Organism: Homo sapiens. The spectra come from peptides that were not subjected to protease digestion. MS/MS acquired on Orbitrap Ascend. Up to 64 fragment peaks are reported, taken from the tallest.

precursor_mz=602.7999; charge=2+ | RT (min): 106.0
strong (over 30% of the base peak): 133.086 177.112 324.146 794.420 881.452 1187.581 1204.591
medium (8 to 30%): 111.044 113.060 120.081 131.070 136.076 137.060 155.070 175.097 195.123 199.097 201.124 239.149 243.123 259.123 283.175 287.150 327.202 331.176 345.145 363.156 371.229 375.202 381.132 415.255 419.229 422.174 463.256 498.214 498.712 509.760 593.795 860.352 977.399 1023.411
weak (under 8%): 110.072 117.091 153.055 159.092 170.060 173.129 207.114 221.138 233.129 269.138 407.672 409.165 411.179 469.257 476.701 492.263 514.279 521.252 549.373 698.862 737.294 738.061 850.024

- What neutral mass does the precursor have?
  The m/z less the proton mass (1.00728), all multiplied by 2, is 1203.585 Da.

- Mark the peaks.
  469.257	y3
794.420	y6
881.452	y7
509.760	y8++
324.146	b2
411.179	b3
593.795	p-H2O++
1204.591	p
110.072	imm H
120.081	imm F
159.092	imm W

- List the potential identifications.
  WHSPLDRFF
Estimated confidence: 0.95